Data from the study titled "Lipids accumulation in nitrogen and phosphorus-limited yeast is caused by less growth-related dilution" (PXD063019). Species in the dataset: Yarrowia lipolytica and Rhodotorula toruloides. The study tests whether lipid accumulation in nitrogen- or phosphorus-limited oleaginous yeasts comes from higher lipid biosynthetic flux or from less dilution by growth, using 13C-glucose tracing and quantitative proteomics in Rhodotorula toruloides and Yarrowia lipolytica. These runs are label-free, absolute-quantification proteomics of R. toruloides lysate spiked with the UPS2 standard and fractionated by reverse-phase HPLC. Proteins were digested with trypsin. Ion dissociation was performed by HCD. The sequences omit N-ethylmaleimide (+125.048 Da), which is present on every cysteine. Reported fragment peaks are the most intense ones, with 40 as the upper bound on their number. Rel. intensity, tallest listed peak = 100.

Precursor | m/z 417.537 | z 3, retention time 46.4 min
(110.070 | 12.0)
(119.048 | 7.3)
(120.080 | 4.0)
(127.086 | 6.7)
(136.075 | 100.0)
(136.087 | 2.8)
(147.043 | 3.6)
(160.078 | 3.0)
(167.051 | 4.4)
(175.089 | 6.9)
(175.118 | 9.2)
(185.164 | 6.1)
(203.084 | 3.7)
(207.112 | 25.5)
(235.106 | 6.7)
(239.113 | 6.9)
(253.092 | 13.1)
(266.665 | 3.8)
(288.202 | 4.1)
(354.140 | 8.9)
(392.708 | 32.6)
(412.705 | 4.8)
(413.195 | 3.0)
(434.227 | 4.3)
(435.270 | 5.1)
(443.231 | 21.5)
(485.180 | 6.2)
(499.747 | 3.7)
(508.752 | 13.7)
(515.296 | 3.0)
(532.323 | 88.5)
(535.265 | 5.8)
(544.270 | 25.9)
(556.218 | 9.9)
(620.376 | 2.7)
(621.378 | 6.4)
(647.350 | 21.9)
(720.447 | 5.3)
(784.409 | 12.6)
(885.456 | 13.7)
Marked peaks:
y1+ +R 175.12
y2+ +L 288.20
y3+ +F 435.27
y4+ +P 532.32
y4++ 266.67
y5+ +D 647.35
y6+ +H 784.41
y6++ 392.71
y7+ +T 885.46
y7++ 443.23
y8++ +M 508.75
y9++ +A 544.27
b2+ +YA 235.11
y4-NH3+ 515.30
y7-H2O++ 434.23
y8-H2O++ 499.75
y9-H2O++ 535.27
a2+ 207.11
internal AM-CO 175.09
internal AM 203.08
internal TH 239.11
internal HD 253.09
internal THD 354.14
internal MTHD 485.18
H immonium 110.07
F immonium 120.08
Y immonium 136.08
Proposed peptide: YAMTHDPFLR, probability 99%
Calculated monoisotopic mass: 1249.5914 Da; Bond coverage: 9 of 9; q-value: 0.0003; Protein: Small ribosomal subunit protein bS18m (FGENESH: predicted gene_2.354, A0A0K3C6N7); Organism: Rhodotorula toruloides